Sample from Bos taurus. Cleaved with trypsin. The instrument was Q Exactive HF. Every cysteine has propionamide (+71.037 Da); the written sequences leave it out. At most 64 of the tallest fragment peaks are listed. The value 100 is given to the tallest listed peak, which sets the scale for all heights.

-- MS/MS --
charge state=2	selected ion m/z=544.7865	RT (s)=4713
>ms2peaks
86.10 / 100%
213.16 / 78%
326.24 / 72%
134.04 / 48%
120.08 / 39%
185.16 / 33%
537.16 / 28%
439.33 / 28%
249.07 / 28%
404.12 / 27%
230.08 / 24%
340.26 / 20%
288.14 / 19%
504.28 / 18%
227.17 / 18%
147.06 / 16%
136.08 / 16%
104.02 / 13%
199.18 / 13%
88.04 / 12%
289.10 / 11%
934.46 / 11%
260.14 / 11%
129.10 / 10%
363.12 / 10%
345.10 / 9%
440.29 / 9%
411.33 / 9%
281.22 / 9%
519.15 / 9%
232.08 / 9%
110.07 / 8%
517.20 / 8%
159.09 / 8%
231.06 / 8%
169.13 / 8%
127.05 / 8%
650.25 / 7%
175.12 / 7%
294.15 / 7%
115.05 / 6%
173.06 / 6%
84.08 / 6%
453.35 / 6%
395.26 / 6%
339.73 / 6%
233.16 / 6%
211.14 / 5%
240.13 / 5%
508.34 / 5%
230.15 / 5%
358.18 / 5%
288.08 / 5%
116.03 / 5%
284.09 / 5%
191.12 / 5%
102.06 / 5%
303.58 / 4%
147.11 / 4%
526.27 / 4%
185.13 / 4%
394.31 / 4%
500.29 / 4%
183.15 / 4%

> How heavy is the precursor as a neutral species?
In daltons, 1087.558, from (m/z − 1.00728) × 2.

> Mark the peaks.
y_1 (134.04) | y_2 (249.07) | y_4 (363.12) | y_5 (537.16) | y_6 (650.25) | b_2 (213.16) | b_3 (326.24) | b_4 (439.33) | y_1-H2O (116.03) | y_2-H2O (231.06) | y_3-H2O (288.08) | y_4-H2O (345.10) | y_5-H2O (519.15) | a_2 (185.16) | a_4 (411.33) | int(GG) (115.05) | int(GD) (173.06) | int(LL-CO) (199.18) | int(LL) (227.17) | int(GGD) (230.08) | int(CG) (232.08) | int(LC-CO) (260.14) | int(LC) (288.14) | int(CGG) (289.10) | int(LLI) (340.26) | int(CGGD) (404.12) | int(LLIL) (453.35) | L/I immonium (86.10) | D immonium (88.04)

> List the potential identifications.
VLLILCGGDD
Confidence: very high

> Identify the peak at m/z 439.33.
Ion: b_4. m/z: 439.33. Corresponds to the first 4 residues (VLLI), charge 1+.

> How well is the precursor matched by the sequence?
The error is +0.1 ppm relative to the theoretical m/z of 544.7864.

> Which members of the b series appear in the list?
b2, b3 and b4.